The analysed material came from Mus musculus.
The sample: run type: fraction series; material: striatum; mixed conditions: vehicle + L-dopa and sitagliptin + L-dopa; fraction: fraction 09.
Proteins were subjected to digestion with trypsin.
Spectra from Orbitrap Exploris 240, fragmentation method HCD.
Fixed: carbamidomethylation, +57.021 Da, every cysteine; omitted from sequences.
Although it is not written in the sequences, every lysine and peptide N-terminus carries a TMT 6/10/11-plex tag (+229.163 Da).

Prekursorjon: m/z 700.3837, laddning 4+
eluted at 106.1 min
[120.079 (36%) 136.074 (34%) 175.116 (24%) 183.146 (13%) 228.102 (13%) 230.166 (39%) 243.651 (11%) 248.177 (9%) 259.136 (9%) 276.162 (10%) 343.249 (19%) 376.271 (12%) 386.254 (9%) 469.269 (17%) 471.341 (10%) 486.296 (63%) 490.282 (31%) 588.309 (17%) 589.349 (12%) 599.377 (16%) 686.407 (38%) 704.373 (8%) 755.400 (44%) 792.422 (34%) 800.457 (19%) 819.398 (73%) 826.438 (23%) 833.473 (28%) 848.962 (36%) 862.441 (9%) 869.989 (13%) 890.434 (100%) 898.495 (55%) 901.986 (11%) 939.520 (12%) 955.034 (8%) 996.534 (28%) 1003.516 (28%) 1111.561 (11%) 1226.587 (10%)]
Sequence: IM[Oxidation]VDDAIVIKDDYFSLPITR
P(correct): 99%
Theoretical neutral mass: 2797.5341 Da | Error: -10.2 ppm | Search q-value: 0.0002 | Protein: Autophagy-related protein 2 homolog B (Atg2b, Q80XK6) | Observed mass: 2797.506 Da | Residues the ladder does not order: P17-I18
Fragment annotation: {"120.079": "Imm-F", "136.074": "Imm-Y", "175.116": "y1", "230.166": "cleaved tag", "243.651": "y4++", "259.136": "y2-NH3", "276.162": "y2", "343.249": "b1", "469.269": "y4-NH3", "471.341": "int IK", "486.296": "y4", "490.282": "b2", "588.309": "int KDD", "589.349": "b3", "599.377": "y5", "686.407": "y6", "704.373": "b4", "755.400": "b5-CH4SO", "792.422": "y11++", "819.398": "b5", "826.438": "b6-CH4SO", "833.473": "y7", "848.962": "y12++", "862.441": "a6", "890.434": "b6", "898.495": "y13++", "901.986": "b12++", "939.520": "b7-CH4SO", "955.034": "y14++", "996.534": "y8", "1003.516": "b7", "1111.561": "y9", "1226.587": "y10"}